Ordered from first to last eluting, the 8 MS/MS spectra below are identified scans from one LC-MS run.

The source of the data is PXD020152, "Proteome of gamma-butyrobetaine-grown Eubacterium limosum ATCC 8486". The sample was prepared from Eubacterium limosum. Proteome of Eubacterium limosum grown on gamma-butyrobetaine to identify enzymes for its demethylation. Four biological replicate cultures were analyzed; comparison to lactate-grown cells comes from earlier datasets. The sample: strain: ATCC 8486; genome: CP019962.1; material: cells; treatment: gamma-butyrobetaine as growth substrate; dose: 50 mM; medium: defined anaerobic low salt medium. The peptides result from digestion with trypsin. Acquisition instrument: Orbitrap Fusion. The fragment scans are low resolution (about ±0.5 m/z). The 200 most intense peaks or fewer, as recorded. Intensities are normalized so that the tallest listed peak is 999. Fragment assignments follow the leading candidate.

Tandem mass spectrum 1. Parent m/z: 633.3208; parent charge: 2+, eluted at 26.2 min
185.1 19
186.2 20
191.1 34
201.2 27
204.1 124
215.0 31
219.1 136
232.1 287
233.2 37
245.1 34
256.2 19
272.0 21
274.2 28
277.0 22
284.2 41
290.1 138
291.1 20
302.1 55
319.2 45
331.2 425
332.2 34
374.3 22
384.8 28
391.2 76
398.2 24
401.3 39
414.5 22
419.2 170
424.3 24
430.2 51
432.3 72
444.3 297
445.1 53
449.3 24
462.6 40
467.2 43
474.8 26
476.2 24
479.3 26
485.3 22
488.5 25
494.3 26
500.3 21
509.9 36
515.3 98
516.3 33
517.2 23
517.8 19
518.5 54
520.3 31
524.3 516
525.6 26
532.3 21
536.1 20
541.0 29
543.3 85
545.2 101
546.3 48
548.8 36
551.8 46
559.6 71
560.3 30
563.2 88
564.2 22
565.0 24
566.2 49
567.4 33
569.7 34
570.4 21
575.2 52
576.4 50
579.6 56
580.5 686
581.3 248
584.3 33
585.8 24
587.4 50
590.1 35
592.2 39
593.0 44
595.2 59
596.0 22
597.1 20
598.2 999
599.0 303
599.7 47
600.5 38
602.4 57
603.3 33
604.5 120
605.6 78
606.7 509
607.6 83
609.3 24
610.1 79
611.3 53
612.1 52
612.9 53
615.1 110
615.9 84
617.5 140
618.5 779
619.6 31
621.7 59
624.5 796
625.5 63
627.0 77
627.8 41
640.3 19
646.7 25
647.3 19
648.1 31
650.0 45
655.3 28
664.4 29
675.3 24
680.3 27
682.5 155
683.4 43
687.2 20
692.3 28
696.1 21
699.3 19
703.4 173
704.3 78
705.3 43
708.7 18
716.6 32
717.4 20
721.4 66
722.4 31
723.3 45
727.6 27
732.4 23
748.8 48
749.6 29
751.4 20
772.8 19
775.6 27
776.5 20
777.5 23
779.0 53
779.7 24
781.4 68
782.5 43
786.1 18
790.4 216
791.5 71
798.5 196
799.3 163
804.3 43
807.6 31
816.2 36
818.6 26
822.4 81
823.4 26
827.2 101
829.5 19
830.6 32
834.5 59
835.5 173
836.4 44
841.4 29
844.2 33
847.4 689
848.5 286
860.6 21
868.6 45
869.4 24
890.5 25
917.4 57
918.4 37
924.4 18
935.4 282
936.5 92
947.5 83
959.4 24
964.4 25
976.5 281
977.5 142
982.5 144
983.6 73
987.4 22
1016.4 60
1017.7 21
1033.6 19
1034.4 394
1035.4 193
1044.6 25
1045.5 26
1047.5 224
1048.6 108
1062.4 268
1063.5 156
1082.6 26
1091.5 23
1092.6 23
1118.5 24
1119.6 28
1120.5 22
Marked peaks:
y2 +GR: 232.1
y3 +V: 331.2
y4 +I: 444.3
y5 +V: 543.3
y6 +C(cam): 703.4
y7 +S: 790.4
y8 +G: 847.4
y9 +E: 976.5
y10 +A: 1047.5
y10²⁺: 524.3
b2 +FA: 219.1
b3 +A: 290.1
b4 +E: 419.2
b5 +G: 476.2
b6 +S: 563.2
b7 +C(cam): 723.3
b8 +V: 822.4
b9 +I: 935.4
b10 +V: 1034.4
b11 +G: 1091.5
b6-H2O: 545.2
b8-H2O: 804.3
b9-H2O: 917.4
a2: 191.1
a4: 391.2
prec-H2O²⁺: 624.5
y4 13C: 445.1
b6-H2O 13C: 546.3
b6 13C: 564.2
y6 13C: 704.3
y7 13C: 791.5
b8 13C: 823.4
y8 13C: 848.5
b9-H2O 13C: 918.4
b9 13C: 936.5
y9 13C: 977.5
b10 13C: 1035.4
y10 13C: 1048.6
ID: FAAEGSC(cam)VIVGR
Match confidence: 99%
Intensity explained: 39%
Backbone bonds with an ion: 10 of 11

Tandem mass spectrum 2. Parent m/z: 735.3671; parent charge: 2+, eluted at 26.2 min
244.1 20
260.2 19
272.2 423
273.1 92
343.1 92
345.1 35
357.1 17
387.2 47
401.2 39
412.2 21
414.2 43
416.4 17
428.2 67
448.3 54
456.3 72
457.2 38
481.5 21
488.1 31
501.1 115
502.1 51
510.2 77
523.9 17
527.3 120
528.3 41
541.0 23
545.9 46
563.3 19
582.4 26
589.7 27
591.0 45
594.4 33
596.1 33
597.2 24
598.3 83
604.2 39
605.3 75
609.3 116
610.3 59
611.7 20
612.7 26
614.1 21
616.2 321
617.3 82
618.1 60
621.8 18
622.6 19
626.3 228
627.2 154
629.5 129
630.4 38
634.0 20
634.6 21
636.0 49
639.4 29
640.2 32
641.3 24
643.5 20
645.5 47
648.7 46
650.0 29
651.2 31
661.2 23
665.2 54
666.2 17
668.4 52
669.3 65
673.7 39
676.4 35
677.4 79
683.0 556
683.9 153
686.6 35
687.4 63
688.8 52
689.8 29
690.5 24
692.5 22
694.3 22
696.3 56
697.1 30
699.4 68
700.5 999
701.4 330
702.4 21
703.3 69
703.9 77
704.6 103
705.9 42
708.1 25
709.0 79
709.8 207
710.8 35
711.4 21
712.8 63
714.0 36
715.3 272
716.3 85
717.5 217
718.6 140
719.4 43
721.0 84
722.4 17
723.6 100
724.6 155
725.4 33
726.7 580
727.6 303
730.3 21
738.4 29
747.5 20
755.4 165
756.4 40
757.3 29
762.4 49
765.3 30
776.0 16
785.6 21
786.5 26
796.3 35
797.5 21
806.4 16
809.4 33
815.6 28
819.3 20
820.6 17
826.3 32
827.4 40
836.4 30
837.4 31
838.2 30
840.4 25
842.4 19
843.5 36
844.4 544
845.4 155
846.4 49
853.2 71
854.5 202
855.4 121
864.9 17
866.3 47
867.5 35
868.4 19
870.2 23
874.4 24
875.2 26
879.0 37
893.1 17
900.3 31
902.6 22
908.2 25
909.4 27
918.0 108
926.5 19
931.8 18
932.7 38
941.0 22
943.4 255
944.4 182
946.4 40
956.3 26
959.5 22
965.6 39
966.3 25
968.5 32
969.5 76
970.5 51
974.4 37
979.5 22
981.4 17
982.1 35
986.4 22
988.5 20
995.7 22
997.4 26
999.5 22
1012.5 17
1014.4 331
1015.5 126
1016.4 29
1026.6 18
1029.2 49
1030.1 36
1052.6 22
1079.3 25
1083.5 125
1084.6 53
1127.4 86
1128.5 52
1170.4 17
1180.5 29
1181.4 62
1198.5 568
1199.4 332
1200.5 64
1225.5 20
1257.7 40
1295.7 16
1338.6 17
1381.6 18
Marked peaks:
y2 +PR: 272.2
y3 +D: 387.2
y4 +N: 501.1
y5 +D: 616.2
y6 +V: 715.3
y7 +E: 844.4
y8 +V: 943.4
y9 +A: 1014.4
y10 +I: 1127.4
b3 +VNE: 343.1
b5 +IA: 527.3
b6 +V: 626.3
b7 +E: 755.4
b8 +V: 854.5
b9 +D: 969.5
b10 +N: 1083.5
b11 +D: 1198.5
y9-NH3: 997.4
b5-NH3: 510.2
b6-NH3: 609.3
b8-H2O: 836.4
b11-H2O: 1180.5
a4: 428.2
a6 or y5-H2O: 598.3
prec-H2O²⁺: 726.7
y4 13C: 502.1
b5 13C: 528.3
b6-NH3 13C: 610.3
y5 13C: 617.3
y6 13C: 716.3
b7 13C: 756.4
y7 13C: 845.4
b8 13C: 855.4
y8 13C: 944.4
b9 13C: 970.5
y9 13C: 1015.5
b10 13C: 1084.6
y10 13C: 1128.5
b11 13C: 1199.4
ID: VNEIAVEVDNDPR
Match confidence: 99%
Intensity explained: 43%
Backbone bonds with an ion: 9 of 12

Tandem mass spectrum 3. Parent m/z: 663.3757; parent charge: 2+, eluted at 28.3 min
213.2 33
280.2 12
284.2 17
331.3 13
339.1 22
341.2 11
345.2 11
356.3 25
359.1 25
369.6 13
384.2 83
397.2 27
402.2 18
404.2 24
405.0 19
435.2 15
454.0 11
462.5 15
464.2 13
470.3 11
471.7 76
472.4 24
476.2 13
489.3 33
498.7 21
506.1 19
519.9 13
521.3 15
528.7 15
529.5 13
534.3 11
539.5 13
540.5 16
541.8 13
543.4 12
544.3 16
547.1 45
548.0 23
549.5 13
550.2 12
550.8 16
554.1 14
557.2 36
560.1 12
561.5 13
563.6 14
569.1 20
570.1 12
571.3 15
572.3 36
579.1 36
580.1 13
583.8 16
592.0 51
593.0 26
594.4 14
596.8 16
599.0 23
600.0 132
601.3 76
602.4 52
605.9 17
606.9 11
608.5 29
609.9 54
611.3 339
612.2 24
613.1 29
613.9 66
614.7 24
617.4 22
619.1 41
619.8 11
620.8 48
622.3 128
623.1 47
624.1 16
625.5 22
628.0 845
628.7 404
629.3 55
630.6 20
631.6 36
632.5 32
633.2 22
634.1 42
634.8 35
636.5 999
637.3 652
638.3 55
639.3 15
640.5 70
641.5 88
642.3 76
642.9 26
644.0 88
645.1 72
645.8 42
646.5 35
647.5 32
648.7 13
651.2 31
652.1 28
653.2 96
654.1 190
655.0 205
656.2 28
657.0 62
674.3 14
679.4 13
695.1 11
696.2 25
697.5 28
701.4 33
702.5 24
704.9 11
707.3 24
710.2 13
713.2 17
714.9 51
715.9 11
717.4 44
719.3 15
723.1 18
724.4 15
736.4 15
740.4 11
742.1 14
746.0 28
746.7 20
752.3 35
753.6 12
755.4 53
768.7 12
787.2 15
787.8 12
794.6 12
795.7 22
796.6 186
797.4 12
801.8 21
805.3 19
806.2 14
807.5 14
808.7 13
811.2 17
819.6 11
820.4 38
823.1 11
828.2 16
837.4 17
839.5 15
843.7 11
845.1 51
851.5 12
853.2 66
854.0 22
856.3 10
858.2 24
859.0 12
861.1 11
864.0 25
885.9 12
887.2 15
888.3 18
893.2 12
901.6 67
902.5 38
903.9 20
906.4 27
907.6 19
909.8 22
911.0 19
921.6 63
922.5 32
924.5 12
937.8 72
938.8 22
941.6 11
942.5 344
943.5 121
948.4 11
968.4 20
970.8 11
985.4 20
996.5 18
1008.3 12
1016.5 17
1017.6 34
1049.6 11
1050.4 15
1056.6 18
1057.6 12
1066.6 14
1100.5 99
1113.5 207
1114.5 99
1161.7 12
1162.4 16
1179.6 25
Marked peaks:
y5: 489.3
y7 +DL: 717.4
y9 +PQ: 942.5
y11 +GN: 1113.5
b2 +VI: 213.2
b4 +GN: 384.2
b12: 1179.6
b7-NH3: 707.3
b8-NH3: 820.4
b9-H2O: 906.4
prec-H2O²⁺: 654.1
y9 13C: 943.5
y11 13C: 1114.5
ID: VIGNPQDLSAAIK
Match confidence: 90%
Intensity explained: 13%
Backbone bonds with an ion: 5 of 12

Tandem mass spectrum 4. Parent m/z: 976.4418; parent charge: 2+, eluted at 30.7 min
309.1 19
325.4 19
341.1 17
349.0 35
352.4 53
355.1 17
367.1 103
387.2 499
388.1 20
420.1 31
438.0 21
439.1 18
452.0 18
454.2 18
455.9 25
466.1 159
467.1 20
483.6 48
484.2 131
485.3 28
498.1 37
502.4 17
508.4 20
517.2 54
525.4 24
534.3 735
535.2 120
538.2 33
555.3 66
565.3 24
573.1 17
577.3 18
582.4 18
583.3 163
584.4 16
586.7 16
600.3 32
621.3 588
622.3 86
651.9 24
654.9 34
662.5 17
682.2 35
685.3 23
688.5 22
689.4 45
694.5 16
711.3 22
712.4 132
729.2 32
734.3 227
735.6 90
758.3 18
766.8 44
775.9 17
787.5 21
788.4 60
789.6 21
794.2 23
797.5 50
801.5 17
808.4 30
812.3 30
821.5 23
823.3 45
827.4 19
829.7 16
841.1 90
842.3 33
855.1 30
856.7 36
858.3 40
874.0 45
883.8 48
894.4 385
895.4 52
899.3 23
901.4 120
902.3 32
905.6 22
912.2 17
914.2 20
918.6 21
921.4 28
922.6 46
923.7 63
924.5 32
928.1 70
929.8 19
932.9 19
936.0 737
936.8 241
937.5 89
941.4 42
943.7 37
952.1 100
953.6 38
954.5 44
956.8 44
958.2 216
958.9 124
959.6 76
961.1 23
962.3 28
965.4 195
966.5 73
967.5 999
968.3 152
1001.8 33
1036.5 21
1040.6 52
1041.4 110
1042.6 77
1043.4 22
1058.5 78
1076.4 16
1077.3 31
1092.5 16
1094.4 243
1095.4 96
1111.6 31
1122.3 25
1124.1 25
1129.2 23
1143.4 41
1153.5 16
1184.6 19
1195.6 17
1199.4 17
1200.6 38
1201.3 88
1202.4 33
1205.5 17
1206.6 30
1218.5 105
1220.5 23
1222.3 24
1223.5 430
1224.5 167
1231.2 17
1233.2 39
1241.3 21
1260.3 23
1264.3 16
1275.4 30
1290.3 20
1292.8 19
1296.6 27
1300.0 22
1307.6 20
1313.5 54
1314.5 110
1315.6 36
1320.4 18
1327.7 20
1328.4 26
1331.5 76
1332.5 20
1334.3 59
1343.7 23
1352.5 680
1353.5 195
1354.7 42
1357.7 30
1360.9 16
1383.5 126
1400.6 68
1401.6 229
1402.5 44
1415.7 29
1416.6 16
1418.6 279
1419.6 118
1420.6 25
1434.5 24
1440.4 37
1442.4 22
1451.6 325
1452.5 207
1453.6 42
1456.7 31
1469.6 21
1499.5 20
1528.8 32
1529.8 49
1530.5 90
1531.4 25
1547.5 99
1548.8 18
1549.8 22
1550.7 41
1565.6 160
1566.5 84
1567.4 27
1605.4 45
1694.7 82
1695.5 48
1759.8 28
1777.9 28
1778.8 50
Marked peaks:
y3 +PDR: 387.2
y4 +F: 534.3
y5 +S: 621.3
y6 +L: 734.3
y7 +C(cam): 894.4
y8 +A: 965.4
y9 +E: 1094.4
y10 +E: 1223.5
y11 +E: 1352.5
y12 +V: 1451.6
y13 +V: 1550.7
y15 +GS: 1694.7
b6: 600.3
b8 +EE: 858.3
b10 +EA: 1058.5
b11 +C(cam): 1218.5
b12 +L: 1331.5
b13 +S: 1418.6
b14 +F: 1565.6
y4-NH3: 517.2
b5-NH3: 484.2
b6-NH3: 583.3
b7-H2O: 711.3
b7-NH3: 712.4
b10-NH3: 1041.4
b11-NH3: 1201.3
b12-H2O: 1313.5
b12-NH3: 1314.5
b13-H2O: 1400.6
b13-NH3: 1401.6
b14-H2O: 1547.5
b16-H2O: 1759.8
prec-H2O²⁺: 967.5
y3 13C: 388.1
b5-NH3 13C: 485.3
y4 13C: 535.2
b6-NH3 13C: 584.4
y5 13C: 622.3
y7 13C: 895.4
y8 13C: 966.5
b10-NH3 13C: 1042.6
y9 13C: 1095.4
b11-NH3 13C: 1202.4
y10 13C: 1224.5
b12-NH3 13C: 1315.6
b12 13C: 1332.5
y11 13C: 1353.5
b13-NH3 13C: 1402.5
b13 13C: 1419.6
y12 13C: 1452.5
b14 13C: 1566.5
y15 13C: 1695.5
ID: QEGSVVEEEAC(cam)LSFPDR
Match confidence: 99%
Intensity explained: 59%
Backbone bonds with an ion: 12 of 16

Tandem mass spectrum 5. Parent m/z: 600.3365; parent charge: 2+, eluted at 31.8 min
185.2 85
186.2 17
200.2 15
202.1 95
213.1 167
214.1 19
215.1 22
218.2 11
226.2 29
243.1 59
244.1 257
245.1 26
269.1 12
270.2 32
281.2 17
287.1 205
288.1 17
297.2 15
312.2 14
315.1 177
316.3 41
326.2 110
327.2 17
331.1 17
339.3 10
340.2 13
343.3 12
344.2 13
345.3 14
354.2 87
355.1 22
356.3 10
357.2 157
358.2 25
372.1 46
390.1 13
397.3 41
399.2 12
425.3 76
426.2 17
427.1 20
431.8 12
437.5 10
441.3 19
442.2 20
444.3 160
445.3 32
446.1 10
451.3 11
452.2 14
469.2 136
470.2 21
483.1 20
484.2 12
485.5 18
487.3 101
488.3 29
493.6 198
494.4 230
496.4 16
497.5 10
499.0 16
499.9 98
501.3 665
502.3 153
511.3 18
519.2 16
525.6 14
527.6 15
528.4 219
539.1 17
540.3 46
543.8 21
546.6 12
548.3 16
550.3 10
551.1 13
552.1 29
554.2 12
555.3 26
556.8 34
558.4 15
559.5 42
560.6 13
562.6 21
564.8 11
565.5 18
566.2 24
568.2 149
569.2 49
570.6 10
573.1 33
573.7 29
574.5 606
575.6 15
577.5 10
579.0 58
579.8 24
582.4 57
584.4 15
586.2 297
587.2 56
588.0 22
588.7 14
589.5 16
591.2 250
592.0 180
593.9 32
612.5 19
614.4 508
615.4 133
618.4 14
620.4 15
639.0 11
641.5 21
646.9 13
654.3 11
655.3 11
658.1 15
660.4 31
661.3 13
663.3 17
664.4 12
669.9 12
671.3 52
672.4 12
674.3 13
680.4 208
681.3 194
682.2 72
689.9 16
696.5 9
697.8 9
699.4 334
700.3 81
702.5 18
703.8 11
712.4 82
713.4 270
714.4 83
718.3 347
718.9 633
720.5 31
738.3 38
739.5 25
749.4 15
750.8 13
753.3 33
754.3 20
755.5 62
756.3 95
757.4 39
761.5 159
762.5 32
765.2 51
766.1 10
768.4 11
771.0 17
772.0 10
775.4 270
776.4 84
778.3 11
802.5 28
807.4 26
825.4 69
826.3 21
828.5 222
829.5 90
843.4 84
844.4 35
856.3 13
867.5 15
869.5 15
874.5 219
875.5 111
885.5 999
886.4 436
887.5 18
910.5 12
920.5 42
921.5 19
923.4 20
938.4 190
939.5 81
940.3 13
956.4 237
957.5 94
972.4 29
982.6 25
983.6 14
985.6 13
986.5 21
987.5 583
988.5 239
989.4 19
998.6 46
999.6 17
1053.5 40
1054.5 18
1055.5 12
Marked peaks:
y2 +PK: 244.1
y3 +L: 357.2
y4 +S: 444.3
y5 +G: 501.3
y6 +I: 614.4
y7 +V: 713.4
y8 +D: 828.5
y9 +G: 885.5
y10 +L: 998.6
y10²⁺: 499.9
y11²⁺ +G: 528.4
y12²⁺ +G: 556.8
b3 +SGG: 202.1
b4 +L: 315.1
b5 +G: 372.1
b6 +D: 487.3
b7 +V: 586.2
b8 +I: 699.4
b9 +G: 756.3
b10 +S: 843.4
b11 +L: 956.4
b12 +P: 1053.5
y2-H2O: 226.2
b5-H2O: 354.2
b6-H2O: 469.2
b7-H2O: 568.2
b9-H2O: 738.3
b10-H2O: 825.4
b11-H2O: 938.4
a4: 287.1
a8: 671.3
prec-H2O²⁺: 591.2
b5-H2O 13C: 355.1
y3 13C: 358.2
y4 13C: 445.3
b6-H2O 13C: 470.2
b6 13C: 488.3
y5 13C: 502.3
b7-H2O 13C: 569.2
b7 13C: 587.2
y6 13C: 615.4
b8 13C: 700.3
y7 13C: 714.4
b9 13C: 757.4
b10-H2O 13C: 826.3
y8 13C: 829.5
b10 13C: 844.4
y9 13C: 886.4
b11-H2O 13C: 939.5
b11 13C: 957.5
y10 13C: 999.6
b12 13C: 1054.5
ID: SGGLGDVIGSLPK
Match confidence: 99%
Intensity explained: 52%
Backbone bonds with an ion: 12 of 12

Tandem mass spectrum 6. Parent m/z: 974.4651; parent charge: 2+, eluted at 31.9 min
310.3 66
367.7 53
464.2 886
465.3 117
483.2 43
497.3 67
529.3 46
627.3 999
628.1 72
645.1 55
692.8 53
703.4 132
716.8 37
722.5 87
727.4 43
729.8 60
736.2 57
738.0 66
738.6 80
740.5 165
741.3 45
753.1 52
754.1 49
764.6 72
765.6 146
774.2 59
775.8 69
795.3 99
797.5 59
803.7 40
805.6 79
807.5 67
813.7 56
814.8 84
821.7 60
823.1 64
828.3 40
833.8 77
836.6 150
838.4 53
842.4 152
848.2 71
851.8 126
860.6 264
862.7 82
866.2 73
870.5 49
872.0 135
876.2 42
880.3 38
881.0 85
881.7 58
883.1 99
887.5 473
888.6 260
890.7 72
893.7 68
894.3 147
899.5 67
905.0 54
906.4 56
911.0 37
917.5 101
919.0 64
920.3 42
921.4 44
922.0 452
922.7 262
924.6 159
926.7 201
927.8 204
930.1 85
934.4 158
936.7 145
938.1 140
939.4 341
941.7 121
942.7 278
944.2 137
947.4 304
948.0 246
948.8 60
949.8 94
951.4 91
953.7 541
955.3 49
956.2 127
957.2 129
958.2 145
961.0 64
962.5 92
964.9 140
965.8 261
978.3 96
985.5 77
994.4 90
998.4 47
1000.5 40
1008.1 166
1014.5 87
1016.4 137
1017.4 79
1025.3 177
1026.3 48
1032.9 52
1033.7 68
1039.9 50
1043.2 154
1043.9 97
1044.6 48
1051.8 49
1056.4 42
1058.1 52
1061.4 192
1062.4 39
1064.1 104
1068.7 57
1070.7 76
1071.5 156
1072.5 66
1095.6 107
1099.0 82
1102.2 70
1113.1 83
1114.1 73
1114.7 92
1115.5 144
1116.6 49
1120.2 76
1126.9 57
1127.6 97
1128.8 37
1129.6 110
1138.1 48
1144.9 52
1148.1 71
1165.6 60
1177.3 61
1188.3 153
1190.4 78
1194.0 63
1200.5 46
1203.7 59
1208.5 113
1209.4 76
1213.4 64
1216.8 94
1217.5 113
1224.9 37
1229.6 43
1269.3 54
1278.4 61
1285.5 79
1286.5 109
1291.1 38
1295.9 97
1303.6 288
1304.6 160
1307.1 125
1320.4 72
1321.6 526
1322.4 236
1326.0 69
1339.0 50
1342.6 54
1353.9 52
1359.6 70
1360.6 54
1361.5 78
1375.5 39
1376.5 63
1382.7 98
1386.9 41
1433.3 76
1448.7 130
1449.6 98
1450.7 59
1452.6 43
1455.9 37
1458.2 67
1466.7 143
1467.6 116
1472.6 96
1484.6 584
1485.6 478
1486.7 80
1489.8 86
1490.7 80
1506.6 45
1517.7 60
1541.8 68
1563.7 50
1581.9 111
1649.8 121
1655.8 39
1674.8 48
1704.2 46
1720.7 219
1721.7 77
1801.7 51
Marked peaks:
y2 +YK: 310.3
y4 +PG: 464.2
y5 +Y: 627.3
y6 +I: 740.5
y7 +F: 887.5
y8 +I: 1000.5
y9 +D: 1115.5
y14: 1649.8
y15 +A: 1720.7
b10: 1061.4
b11 +F: 1208.5
b12 +I: 1321.6
b13 +Y: 1484.6
b16 +PGY: 1801.7
y12-H2O: 1342.6
y13-NH3: 1472.6
b11-H2O: 1190.4
b13-H2O: 1466.7
b14-H2O: 1563.7
y11 or b12-H2O: 1303.6
y4 13C: 465.3
y6 13C: 741.3
y7 13C: 888.6
b10 13C: 1062.4
y9 13C: 1116.6
b11 13C: 1209.4
b12 13C: 1322.4
b13 13C: 1485.6
y15 13C: 1721.7
ID: VQAC(cam)EGSTDIFIYPGYK
Match confidence: 99%
Intensity explained: 29%
Backbone bonds with an ion: 10 of 16

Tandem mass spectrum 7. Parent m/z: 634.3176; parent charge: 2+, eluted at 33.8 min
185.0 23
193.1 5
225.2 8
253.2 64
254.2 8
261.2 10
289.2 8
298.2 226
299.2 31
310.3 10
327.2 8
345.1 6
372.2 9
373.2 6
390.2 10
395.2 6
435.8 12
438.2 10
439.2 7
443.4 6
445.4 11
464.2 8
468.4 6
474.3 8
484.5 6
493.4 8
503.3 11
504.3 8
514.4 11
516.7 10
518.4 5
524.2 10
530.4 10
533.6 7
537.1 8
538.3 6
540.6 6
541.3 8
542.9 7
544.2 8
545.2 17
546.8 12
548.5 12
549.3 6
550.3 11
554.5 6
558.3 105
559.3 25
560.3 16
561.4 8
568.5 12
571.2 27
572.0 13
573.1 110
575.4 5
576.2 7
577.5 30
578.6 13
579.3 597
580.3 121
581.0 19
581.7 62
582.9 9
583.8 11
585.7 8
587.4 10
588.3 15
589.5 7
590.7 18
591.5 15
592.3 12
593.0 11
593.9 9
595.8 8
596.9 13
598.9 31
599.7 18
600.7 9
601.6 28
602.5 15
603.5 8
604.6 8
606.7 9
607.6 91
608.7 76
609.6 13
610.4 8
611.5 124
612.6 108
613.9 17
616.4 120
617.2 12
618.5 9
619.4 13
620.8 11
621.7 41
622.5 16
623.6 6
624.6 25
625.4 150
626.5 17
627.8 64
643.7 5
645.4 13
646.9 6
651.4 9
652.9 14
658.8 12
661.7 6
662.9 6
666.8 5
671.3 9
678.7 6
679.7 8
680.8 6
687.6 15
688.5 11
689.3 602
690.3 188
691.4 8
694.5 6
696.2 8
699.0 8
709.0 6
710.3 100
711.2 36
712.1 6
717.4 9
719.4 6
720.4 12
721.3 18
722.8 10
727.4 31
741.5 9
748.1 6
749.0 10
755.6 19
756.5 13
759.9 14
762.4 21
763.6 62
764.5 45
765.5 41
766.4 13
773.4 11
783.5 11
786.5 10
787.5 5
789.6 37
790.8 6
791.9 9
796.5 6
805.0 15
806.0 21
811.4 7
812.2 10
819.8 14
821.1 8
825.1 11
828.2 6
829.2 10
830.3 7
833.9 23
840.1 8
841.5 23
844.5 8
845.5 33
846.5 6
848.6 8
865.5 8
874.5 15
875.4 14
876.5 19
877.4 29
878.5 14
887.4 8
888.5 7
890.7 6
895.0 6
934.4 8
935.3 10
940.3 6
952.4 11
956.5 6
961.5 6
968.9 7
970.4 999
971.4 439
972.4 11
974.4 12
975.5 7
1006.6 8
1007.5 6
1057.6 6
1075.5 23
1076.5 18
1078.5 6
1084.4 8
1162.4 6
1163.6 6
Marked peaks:
y6: 579.3
y7 +M: 710.3
y9 +PY: 970.4
b2 +AL: 185.0
b3 +I: 298.2
b5 +PY: 558.3
b6 +M: 689.3
b10: 1075.5
prec-H2O²⁺: 625.4
b5 13C: 559.3
y6 13C: 580.3
b6 13C: 690.3
y7 13C: 711.2
y9 13C: 971.4
b10 13C: 1076.5
ID: ALIPYMPTSTSS
Match confidence: 99%
Intensity explained: 56%
Backbone bonds with an ion: 5 of 11

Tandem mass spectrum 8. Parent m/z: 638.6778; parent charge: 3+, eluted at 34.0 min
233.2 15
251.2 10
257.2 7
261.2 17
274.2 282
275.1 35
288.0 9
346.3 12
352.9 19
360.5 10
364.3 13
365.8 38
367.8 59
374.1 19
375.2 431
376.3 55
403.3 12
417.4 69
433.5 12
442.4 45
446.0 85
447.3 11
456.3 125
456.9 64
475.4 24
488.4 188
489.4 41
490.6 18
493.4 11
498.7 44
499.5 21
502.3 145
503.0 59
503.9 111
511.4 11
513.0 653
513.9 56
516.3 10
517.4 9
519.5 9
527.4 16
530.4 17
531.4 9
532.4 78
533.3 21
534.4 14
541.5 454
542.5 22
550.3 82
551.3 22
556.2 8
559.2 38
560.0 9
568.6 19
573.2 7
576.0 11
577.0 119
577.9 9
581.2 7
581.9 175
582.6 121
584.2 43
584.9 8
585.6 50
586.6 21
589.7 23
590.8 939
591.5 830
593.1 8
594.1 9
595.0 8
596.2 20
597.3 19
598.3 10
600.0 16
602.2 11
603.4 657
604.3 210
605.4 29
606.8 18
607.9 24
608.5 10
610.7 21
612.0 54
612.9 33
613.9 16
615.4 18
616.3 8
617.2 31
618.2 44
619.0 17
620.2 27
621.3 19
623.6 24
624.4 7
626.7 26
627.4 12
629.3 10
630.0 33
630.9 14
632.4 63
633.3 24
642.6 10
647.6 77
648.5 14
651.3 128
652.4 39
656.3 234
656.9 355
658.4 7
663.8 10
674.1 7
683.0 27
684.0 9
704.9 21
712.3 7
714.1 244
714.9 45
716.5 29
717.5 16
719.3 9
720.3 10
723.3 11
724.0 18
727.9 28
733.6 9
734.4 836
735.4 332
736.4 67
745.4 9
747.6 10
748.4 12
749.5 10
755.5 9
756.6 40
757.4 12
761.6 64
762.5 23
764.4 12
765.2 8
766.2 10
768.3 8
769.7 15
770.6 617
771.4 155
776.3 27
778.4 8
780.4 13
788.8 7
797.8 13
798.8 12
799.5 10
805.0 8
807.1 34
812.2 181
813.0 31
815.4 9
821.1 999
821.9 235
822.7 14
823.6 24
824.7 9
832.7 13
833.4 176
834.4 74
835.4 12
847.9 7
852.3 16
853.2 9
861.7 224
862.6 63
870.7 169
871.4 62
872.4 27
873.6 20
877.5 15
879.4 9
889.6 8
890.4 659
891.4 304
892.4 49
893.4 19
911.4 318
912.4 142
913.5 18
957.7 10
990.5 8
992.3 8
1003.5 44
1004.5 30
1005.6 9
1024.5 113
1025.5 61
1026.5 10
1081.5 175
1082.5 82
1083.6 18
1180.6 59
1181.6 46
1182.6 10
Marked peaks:
y2 +VR: 274.2
y3 +T: 375.2
y4 +I: 488.4
y5 +D: 603.4
y6 +M: 734.4
y7 +V: 833.4
y8 +G: 890.4
y8²⁺: 446.0
y9 +L: 1003.5
y9²⁺: 502.3
y11²⁺ +PY: 632.4
y12²⁺ +T: 683.0
b5: 550.3
b6 +T: 651.3
b8 +PY: 911.4
b8²⁺: 456.3
b9 +L: 1024.5
b9²⁺: 513.0
b10 +G: 1081.5
b10²⁺: 541.5
b11 +V: 1180.6
b11²⁺: 590.8
b12²⁺ +M: 656.3
b13²⁺ +D: 714.1
b14²⁺ +I: 770.6
b15²⁺ +T: 821.1
b16²⁺ +V: 870.7
b9-H2O²⁺: 503.9
b11-H2O²⁺: 581.9
b15-H2O²⁺: 812.2
b16-H2O²⁺: 861.7
y3 13C: 376.3
y4 13C: 489.4
b5 13C: 551.3
y5 13C: 604.3
b6 13C: 652.4
y6 13C: 735.4
y7 13C: 834.4
y8 13C: 891.4
b8 13C: 912.4
y9 13C: 1004.5
b9 13C: 1025.5
b10 13C: 1082.5
b11 13C: 1181.6
ID: HILGETPYLGVMDITVR
Match confidence: 99%
Intensity explained: 69%
Backbone bonds with an ion: 11 of 16